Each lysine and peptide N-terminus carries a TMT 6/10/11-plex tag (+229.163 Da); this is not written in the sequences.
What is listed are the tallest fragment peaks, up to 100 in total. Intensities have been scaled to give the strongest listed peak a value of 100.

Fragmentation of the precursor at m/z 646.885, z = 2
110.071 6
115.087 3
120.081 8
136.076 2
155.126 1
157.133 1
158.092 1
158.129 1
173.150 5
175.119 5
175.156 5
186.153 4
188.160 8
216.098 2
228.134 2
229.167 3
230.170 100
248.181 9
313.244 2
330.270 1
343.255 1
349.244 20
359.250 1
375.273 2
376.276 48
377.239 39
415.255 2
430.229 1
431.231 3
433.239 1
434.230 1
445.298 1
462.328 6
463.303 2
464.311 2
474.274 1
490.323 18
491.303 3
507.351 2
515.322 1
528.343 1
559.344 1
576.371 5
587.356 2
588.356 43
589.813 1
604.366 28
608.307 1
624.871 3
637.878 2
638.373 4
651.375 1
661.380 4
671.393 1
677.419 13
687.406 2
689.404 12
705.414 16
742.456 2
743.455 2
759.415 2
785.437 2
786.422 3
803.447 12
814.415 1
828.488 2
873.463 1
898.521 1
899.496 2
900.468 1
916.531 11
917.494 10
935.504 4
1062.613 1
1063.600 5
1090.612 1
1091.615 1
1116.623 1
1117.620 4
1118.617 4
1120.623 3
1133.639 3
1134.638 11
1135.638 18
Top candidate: FLNTPDK
Probability correct: 99%
Other contenders: n/a
Mods: only the fixed ones; Elemental formula: C54[13C]8H99N11[15N]2O16; Matched intensity: 72%; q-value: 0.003; Neutral mass: 1291.755 Da; Order taken from the database: none
Peak labels:
120.081  F immonium
216.098  int(NT)
228.134  int(LN)
230.170  tag ion
349.244  a1
359.250  y1-NH3
376.276  y1
377.239  b1
462.328  a2
474.274  y2-NH3
490.323  b2
491.303  y2
576.371  a3
588.356  y3
604.366  b3
637.878  precursor-H2O++
638.373  precursor-NH3++
671.393  y4-H2O
677.419  a4
687.406  b4-H2O
689.404  y4
705.414  b4
785.437  b5-NH3
786.422  y5-NH3
803.447  y5
898.521  y6-H2O
900.468  b6-NH3
916.531  y6
917.494  b6

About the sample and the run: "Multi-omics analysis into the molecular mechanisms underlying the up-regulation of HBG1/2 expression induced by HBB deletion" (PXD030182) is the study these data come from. Origin (species): Homo sapiens. Recorded for this sample: strain: HUDEP2; material: cells; mixed conditions: wild type and HBB knockout. enzyme=trypsin. Which instrument and fragmentation? LTQ Orbitrap and HCD.